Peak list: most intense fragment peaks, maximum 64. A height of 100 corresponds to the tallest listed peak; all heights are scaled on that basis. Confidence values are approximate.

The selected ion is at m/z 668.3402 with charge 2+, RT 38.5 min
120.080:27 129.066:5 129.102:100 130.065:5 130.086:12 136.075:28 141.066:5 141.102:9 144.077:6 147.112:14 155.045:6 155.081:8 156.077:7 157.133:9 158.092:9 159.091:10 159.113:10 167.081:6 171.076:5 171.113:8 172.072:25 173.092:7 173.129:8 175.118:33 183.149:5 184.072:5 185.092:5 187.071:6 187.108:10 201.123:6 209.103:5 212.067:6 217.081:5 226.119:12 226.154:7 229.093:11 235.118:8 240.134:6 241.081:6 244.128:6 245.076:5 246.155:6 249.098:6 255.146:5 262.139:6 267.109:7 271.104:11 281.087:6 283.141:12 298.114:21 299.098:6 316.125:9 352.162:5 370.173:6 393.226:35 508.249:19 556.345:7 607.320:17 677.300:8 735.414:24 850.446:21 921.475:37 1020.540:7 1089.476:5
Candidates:
- NGGSVADKVDFAR	highly likely, 90%
Modified residues: none
Calculated mass: 1334.6579 Da
Backbone bonds with an ion: 11 of 12
Ion assignments: [(175.118, "y1"), (246.155, "y2"), (393.226, "y3"), (508.249, "y4"), (607.320, "y5"), (735.414, "y6"), (850.446, "y7"), (921.475, "y8"), (1020.540, "y9"), (172.072, "b2"), (229.093, "b3"), (316.125, "b4"), (158.092, "y1-NH3"), (155.045, "b2-NH3"), (212.067, "b3-NH3"), (298.114, "b4-H2O"), (299.098, "b4-NH3"), (144.077, "a2"), (159.113, "internal-SV-CO"), (171.113, "internal-VA"), (187.071, "internal-AD"), (187.108, "internal-SV"), (244.128, "internal-DK"), (120.080, "imm F")]

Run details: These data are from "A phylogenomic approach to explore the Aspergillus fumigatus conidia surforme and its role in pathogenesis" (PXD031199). Sample conditions: material: conidial surface peptides (trypsin shaving); medium: potato dextrose agar. Cleaved with trypsin. MS/MS acquired on Q Exactive HF.